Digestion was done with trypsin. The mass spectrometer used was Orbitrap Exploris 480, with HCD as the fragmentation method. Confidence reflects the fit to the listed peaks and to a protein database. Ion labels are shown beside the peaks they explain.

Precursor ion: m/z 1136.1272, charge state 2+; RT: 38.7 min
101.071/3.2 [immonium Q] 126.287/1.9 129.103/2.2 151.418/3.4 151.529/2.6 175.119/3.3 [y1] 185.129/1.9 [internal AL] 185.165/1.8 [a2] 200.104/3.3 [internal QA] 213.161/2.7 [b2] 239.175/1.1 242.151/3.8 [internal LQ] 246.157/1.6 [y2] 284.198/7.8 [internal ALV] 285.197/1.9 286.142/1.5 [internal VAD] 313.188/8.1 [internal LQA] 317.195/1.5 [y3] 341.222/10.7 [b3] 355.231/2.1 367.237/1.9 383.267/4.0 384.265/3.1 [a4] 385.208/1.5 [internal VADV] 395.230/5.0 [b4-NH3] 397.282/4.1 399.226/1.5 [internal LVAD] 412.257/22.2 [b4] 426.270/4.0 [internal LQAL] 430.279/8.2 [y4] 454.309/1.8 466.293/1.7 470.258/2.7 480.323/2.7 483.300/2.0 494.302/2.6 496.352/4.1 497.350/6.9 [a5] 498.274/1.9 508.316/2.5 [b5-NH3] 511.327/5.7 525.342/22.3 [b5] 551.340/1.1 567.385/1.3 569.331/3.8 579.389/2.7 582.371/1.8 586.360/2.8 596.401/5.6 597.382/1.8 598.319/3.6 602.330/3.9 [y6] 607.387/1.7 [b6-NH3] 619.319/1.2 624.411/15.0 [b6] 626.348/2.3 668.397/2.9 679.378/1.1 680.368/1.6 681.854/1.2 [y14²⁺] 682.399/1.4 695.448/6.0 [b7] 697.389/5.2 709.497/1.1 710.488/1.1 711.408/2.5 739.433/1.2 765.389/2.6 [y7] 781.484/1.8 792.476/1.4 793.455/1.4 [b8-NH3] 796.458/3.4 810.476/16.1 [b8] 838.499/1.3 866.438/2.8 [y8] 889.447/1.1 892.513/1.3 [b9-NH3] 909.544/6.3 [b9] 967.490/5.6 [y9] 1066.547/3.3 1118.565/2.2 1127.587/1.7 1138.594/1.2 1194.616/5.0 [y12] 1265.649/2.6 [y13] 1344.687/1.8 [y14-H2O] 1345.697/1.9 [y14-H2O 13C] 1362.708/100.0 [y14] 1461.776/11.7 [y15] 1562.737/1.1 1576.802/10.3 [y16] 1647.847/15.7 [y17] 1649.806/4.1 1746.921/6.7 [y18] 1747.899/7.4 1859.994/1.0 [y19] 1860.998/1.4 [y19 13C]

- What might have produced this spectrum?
  VLQALVADVPAGAVTTYGDLAAR
Confidence: 99%
Other possibilities: none